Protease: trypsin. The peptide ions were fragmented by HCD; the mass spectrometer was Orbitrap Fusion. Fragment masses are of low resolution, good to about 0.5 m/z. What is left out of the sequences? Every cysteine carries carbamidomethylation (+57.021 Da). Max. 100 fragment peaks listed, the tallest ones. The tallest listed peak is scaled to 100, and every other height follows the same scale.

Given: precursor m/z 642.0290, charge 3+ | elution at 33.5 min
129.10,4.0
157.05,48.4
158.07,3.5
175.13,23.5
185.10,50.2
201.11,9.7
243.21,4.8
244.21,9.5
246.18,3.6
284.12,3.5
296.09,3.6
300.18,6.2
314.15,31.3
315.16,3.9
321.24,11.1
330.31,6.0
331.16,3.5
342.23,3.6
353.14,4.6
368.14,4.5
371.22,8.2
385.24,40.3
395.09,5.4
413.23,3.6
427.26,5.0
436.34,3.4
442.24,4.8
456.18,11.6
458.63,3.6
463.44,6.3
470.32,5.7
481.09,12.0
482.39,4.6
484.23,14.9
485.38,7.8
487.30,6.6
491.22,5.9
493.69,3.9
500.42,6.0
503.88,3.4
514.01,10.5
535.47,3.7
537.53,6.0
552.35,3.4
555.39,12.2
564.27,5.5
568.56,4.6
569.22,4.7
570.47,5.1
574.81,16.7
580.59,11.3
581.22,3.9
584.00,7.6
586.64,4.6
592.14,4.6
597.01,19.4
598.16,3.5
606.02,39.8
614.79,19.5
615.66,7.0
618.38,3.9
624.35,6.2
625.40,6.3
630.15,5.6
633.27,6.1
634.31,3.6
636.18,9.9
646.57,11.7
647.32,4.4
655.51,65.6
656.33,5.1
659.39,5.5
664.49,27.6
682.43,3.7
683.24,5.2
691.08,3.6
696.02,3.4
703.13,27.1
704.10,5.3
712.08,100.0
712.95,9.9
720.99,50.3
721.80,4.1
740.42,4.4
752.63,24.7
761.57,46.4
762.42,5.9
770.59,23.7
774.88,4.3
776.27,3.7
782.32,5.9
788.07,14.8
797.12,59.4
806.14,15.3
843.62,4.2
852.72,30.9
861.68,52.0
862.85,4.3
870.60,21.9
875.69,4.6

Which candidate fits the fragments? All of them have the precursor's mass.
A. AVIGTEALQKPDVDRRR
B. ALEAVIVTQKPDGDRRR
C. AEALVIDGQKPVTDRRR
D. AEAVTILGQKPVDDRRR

B (ALEAVIVTQKPDGDRRR). Matched ions (b and y): 8 for A, 25 for B, 17 for C and 9 for D.

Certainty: 99%
What each peak is:
157.05,y1-H2O or a2
175.13,y1
185.10,b2
244.21,y3 2+
314.15,b3
385.24,b4
470.32,y3-NH3
481.09,y12 3+
484.23,b5
487.30,y3
514.01,y13 3+
555.39,y9-H2O 2+
564.27,y9 2+
580.59,y15 3+
614.79,y10 2+
636.18,p-H2O 3+
659.39,y5
664.49,y11 2+
720.99,y12 2+
770.59,y13 2+
797.12,y14-H2O 2+ or b15 2+
806.14,y14 2+
870.60,y15 2+